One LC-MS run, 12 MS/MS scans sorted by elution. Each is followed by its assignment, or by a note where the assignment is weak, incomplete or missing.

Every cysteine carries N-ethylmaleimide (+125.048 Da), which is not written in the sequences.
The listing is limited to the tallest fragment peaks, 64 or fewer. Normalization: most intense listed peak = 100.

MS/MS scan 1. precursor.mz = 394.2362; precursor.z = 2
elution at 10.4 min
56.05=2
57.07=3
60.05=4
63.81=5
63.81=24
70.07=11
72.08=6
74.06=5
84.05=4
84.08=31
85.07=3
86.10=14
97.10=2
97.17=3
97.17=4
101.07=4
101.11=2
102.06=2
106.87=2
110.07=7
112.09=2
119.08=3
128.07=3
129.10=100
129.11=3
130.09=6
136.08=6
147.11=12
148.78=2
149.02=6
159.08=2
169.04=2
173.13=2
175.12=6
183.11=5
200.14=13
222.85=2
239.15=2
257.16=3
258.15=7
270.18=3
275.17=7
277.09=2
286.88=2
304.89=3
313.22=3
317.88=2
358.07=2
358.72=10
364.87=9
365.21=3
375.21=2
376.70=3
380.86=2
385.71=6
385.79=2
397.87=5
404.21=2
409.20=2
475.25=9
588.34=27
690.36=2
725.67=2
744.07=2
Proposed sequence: AKLAEQK
How sure: 0.98
Lower-ranked matches: nothing close
Fragment annotation: y1+ at 147.11; y2+ at 275.17; y3+ at 404.21; y4+ at 475.25; y5+ at 588.34; y6++ at 358.72; b2+ at 200.14; b3+ at 313.22; y1-H2O+ at 129.10; y1-NH3+ at 130.09; y2-H2O+ at 257.16; y2-NH3+ at 258.15; b2-NH3+ at 183.11; immonium E-H2O at 84.05; immonium K-NH3 at 84.08; immonium L/I at 86.10; immonium Q at 101.07; immonium K at 101.11; immonium E at 102.06

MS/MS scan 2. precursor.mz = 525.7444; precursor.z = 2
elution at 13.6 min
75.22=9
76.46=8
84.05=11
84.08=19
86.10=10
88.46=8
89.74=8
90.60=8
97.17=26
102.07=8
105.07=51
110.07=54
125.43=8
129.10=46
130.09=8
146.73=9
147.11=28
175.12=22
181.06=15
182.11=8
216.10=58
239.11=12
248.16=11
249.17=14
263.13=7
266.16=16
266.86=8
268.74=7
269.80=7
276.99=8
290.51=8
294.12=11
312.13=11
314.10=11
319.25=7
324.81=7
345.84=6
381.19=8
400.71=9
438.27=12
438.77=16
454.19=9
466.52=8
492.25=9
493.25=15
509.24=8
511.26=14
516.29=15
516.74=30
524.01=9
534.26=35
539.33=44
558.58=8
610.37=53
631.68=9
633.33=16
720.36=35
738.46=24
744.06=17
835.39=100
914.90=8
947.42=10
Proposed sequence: SQDSVNSGTR
How sure: 0.90
Lower-ranked matches: nothing close
Fragment annotation: y1+ at 175.12; y5+ at 534.26; y6+ at 633.33; y7+ at 720.36; y8+ at 835.39; b2+ at 216.10; b3-NH3+ at 314.10; parent-H2O++ at 516.74; immonium Q-NH3 at 84.05

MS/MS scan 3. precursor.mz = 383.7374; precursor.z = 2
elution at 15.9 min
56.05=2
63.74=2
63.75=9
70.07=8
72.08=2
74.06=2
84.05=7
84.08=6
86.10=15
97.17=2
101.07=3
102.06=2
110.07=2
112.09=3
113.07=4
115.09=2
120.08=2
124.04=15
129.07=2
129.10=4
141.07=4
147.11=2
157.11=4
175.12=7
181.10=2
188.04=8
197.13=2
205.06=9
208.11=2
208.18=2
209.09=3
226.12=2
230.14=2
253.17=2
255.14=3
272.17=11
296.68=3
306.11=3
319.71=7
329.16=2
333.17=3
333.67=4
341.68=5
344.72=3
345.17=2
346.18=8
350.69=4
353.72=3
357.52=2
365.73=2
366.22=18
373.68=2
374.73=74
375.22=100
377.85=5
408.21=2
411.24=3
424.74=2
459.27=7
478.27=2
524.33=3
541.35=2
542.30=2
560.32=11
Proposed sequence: no peptide assigned

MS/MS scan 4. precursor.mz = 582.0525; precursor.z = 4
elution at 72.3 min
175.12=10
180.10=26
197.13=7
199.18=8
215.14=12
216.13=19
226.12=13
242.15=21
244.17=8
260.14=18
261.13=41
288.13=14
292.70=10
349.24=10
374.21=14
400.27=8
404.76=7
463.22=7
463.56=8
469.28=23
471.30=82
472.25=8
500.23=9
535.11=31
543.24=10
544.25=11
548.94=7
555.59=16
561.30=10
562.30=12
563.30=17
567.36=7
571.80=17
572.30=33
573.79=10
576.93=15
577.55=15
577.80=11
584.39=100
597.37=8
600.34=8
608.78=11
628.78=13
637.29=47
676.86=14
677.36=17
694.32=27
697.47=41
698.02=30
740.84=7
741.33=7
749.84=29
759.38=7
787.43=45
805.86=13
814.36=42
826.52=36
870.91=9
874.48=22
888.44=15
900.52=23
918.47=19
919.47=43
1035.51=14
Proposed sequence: unknown

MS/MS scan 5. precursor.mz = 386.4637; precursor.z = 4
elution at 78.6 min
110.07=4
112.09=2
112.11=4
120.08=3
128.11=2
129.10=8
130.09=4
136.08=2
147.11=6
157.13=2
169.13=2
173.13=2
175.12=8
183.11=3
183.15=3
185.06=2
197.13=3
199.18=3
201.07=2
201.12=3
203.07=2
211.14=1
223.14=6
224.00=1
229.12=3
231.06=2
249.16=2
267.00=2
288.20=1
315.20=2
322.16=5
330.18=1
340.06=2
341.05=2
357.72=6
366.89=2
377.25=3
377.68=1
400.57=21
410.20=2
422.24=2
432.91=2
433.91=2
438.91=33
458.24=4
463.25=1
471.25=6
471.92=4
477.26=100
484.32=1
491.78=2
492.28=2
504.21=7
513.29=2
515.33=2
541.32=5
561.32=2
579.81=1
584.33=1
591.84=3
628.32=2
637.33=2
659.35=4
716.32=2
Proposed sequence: no confident match

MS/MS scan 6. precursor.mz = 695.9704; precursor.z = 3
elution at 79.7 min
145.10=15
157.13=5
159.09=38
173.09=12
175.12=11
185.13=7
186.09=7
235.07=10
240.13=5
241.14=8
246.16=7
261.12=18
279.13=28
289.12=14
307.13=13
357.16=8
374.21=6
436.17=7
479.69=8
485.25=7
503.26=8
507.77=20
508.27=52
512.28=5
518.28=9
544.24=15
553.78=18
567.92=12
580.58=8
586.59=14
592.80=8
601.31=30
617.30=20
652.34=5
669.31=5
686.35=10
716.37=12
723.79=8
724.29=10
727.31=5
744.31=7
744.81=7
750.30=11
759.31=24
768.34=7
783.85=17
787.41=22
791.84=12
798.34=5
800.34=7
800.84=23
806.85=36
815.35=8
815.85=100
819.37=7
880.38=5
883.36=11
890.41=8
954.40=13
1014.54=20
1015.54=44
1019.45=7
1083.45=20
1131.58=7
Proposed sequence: no peptide assigned

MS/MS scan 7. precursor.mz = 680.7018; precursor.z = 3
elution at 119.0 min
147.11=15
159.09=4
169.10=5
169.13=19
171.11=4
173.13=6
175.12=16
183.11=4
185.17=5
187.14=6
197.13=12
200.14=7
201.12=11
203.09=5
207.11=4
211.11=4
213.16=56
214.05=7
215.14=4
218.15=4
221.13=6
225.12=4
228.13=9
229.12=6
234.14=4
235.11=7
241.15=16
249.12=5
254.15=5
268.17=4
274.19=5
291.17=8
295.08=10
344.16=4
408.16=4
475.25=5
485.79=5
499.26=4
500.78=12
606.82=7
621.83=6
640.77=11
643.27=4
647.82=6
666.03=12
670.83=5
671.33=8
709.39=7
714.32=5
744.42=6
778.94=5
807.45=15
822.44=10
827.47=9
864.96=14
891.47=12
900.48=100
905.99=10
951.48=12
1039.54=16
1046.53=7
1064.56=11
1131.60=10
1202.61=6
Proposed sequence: no confident match

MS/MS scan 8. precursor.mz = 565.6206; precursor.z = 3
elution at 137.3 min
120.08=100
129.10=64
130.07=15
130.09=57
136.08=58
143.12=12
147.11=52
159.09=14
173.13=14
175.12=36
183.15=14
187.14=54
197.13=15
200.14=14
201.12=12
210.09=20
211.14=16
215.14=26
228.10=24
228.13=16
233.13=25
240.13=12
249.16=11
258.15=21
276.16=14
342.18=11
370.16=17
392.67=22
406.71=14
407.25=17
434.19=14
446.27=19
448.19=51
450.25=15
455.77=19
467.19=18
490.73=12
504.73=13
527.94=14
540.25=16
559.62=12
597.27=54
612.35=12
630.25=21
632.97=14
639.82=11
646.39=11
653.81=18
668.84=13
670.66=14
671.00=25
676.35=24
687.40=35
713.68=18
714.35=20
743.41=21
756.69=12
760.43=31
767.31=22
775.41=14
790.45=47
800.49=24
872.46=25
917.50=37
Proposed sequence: unidentified

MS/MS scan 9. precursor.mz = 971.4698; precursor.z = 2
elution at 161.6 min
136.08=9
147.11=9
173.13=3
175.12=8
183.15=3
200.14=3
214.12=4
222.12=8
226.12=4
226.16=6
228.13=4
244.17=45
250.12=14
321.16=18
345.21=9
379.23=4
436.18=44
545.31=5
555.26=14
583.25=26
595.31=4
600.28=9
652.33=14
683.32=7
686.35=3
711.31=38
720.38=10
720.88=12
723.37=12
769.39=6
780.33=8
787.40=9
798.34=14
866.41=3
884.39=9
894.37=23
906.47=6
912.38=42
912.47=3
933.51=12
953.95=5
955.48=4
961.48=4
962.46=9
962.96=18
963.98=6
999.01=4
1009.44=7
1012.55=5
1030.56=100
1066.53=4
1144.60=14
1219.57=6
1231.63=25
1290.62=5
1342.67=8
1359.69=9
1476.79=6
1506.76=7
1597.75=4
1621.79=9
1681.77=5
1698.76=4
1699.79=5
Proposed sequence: unknown

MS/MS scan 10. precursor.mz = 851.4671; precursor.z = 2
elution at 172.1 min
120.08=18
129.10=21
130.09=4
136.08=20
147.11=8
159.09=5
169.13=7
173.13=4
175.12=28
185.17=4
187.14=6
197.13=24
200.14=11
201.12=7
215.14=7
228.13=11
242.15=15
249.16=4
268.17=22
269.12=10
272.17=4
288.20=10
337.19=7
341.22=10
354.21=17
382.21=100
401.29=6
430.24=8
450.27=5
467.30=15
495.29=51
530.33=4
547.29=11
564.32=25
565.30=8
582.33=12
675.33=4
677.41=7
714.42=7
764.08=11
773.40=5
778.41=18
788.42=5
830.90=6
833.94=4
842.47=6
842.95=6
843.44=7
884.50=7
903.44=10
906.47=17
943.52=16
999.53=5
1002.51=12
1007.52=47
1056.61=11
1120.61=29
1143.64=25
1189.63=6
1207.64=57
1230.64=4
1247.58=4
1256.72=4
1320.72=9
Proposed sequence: none found

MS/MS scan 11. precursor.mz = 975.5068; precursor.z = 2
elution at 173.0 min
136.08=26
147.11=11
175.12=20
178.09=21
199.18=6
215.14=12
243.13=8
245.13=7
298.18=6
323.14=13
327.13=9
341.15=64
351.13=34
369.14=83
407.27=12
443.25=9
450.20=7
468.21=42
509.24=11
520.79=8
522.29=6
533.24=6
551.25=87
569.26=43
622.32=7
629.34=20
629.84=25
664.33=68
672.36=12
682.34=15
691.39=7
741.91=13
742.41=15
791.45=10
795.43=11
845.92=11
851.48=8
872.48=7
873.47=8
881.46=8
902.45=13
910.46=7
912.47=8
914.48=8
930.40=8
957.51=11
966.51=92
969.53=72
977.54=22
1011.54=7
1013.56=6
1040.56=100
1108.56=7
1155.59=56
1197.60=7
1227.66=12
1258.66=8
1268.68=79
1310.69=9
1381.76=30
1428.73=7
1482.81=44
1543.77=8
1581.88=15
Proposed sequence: unidentified

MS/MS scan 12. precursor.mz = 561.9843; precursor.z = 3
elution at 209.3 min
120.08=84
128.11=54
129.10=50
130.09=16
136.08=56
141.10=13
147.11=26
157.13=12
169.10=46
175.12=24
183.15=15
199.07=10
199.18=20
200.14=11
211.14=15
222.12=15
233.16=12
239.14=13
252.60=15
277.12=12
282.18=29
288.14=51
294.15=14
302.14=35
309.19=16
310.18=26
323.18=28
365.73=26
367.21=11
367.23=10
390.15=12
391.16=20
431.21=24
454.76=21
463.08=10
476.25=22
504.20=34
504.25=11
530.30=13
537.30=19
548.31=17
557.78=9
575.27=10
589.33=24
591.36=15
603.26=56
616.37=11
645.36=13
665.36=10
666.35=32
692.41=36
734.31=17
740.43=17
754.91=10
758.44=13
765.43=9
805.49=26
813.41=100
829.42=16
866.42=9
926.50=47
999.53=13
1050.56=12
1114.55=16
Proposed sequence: not identified

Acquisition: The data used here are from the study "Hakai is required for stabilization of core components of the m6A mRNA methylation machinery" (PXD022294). The biological source of the sample is Drosophila melanogaster. The study asks how the E3 ubiquitin ligase Hakai contributes to the m6A mRNA methyltransferase complex in Drosophila S2R+ cells. Proteome analyses compared Hakai-depleted cells with lacZ dsRNA control cells using SILAC forward and reverse label swaps, and label-free proteomes were acquired for control knockdowns. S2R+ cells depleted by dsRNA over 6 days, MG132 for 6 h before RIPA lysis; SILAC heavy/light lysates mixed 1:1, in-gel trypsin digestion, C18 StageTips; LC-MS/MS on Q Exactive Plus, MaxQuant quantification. The sample: strain: S2R+; material: cells; genotype: control knockdown (lacZ dsRNA). Protein cleavage by trypsin. MS2 spectra: HCD, acquired on Q Exactive Plus.